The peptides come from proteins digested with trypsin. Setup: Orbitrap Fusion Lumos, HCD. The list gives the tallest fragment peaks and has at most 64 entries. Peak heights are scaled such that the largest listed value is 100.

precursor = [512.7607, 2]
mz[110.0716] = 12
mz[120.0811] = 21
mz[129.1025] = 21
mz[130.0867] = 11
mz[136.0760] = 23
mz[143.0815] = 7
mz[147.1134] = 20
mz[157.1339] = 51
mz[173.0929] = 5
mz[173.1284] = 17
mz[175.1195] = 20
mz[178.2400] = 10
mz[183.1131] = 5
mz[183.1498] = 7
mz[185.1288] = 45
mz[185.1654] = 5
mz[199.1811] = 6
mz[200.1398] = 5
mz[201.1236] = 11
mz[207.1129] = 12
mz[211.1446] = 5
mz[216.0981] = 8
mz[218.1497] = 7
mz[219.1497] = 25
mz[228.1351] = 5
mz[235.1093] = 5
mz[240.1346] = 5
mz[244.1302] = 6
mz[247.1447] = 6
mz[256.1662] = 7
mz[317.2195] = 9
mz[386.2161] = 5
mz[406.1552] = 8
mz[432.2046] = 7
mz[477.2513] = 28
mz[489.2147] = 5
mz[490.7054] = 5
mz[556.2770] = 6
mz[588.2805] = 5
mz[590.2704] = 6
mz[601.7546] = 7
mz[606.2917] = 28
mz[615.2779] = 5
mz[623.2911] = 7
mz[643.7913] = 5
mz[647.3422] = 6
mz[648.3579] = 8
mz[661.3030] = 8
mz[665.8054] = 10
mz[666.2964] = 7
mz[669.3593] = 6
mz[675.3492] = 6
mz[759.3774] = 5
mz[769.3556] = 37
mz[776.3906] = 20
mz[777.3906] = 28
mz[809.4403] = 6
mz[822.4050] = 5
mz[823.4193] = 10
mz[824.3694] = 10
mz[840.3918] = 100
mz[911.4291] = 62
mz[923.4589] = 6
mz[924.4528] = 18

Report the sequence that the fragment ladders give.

The precursor is at m/z 512.7607, its charge is 2+, and its neutral mass is 1023.507 Da.

y series (read from the C-terminus; start 19.018, water plus a proton):
y1 147.1134: +128.0956 = K
y3 317.2195: +170.1061 = a gap that may be A + V, or G + L/I (this step gives no order)
y4 477.2513: +160.0318 = C(+57.02)
y5 606.2917: +129.0404 = E
y6 769.3556: +163.0639 = Y
y7 840.3918: +71.0362 = A
y8 911.4291: +71.0373 = A
Taking the last y ion from MH+ leaves 113.09 = L/I

Beginning at a proton (1.007), read the b ions from the N-terminus:
b2 185.1288: +184.1215 = a gap that may be A + L/I (this step gives no order)
b3 256.1662: +71.0374 = A

What the steps support is LAAYEC(cam)[170.1061]K; they leave the rest open. L is written for L/I.

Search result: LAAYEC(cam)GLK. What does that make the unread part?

Gap 170.1061 -> GL (170.106)
The peptide's calculated mass is 1023.506 Da.

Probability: 99%
Assigned peaks:
y1-H2O 129.1025
y1-NH3 130.0867
immonium Y 136.0760
internal-AA 143.0815
y1 147.1134
a2 157.1339
b2 185.1288
internal-AY-CO 207.1129
internal-AY 235.1093
b3 256.1662
y3 317.2195
y4 477.2513
y5-H2O 588.2805
y5 606.2917
y6 769.3556
y7 840.3918
y8 911.4291